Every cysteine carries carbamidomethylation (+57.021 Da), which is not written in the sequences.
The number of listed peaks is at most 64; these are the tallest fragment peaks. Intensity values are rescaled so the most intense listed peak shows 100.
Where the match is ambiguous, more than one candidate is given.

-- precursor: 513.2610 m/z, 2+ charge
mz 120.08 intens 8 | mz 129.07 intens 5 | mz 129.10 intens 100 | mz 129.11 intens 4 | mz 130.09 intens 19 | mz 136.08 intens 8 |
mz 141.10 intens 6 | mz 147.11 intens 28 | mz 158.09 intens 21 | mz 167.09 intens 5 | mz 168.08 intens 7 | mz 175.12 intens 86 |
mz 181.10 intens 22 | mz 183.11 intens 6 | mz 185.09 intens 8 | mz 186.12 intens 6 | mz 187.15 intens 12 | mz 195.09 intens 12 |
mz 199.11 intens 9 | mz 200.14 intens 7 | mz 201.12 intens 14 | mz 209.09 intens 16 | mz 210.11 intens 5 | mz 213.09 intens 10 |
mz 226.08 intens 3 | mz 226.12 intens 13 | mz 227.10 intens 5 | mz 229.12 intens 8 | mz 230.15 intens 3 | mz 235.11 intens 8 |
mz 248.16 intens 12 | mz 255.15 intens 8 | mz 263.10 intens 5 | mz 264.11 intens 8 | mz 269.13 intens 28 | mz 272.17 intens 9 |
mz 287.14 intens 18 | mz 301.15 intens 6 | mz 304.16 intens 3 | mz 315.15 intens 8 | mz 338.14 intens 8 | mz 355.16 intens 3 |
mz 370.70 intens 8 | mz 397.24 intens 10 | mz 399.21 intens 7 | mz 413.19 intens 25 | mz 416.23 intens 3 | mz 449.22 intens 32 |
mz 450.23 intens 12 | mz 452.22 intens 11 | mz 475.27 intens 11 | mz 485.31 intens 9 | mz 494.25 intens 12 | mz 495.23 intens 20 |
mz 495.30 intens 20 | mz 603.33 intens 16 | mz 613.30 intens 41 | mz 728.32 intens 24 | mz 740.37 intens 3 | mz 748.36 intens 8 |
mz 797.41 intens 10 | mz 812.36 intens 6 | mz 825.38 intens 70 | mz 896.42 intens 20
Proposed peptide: KAPDYSSTR isolated at M+1 (prob. 90%) / DLGHQTAQR (prob. 5%)
The evidence is split between these peptides.
Modified residues: none | Calculated mass: 1023.4985 Da | Matched intensity: 35% | Backbone bonds with an ion: 6 of 8 | Order not fixed by the main ion series: S6-T8
Labelled peaks, assuming the first: 175.12 is y1 | 450.23 is y4 | 613.30 is y5 | 728.32 is y6 | 825.38 is y7 | 413.19 is y7 2+ | 896.42 is y8 | 200.14 is b2 | 158.09 is y1-NH3 | 183.11 is b2-NH3 | 338.14 is internal YSS | 129.11 is imm R | 136.08 is imm Y

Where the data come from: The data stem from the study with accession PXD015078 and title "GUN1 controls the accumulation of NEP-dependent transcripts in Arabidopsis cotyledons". Sample origin: Arabidopsis thaliana. Sample conditions: strain: Col-0; genotype: wild type; material: seedlings (cotyledons); treatment: none (no lincomycin); time: 6 days after sowing; extract: soluble protein fraction. Proteins were proteolysed with trypsin. The mass spectrometer was Q Exactive.